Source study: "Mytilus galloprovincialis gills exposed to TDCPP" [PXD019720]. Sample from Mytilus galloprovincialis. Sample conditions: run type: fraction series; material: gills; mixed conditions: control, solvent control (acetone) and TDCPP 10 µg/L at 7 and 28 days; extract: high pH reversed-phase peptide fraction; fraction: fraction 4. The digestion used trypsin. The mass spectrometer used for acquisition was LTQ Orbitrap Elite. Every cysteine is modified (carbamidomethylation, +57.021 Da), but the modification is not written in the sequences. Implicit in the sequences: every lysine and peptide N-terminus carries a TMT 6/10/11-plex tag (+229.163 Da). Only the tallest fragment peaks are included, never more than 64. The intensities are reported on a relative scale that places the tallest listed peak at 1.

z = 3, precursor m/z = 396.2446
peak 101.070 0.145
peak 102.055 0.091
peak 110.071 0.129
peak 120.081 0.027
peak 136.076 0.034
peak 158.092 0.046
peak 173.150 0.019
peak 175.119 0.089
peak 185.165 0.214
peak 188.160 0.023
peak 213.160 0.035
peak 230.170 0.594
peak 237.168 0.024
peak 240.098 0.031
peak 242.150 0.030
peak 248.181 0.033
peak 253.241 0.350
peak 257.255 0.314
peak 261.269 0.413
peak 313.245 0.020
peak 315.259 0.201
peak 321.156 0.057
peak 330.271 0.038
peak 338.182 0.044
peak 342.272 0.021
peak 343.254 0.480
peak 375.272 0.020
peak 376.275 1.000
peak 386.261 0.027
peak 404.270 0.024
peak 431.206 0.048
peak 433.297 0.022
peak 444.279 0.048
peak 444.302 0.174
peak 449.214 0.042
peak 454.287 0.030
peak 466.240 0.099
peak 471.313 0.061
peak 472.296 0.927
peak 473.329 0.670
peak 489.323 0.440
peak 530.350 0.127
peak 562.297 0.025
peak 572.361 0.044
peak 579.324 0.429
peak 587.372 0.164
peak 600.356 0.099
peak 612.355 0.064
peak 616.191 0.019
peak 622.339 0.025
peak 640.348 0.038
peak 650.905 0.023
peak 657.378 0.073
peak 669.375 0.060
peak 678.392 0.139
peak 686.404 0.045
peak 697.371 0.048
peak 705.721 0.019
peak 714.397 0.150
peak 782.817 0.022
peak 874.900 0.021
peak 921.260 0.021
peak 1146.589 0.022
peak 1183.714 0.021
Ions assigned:
ion	m/z
y1 +K	376.275
y2 +P	473.329
y2(2+)	237.168
y3 +G	530.350
y4 +G	587.372
b1 +I	343.254
b2 +E	472.296
b3 +Q	600.356
b4 +G	657.378
b5 +G	714.397
b2-H2O	454.287
b4-NH3	640.348
b5-NH3	697.371
a1	315.259
a2	444.302
a3	572.361
a5	686.404
imm Q	101.070
imm E	102.055
tag ion	230.170
Candidate: IEQGGPK [near certain, 99%]
Elemental formula: C47[13C]8H93N11[15N]2O15
Monoisotopic mass: 1185.7123 Da
Precursor mass error: -0.3 ppm
Matched intensity: 58%
Bond coverage: 6 of 6
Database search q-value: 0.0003
Neutral mass: 1185.712 Da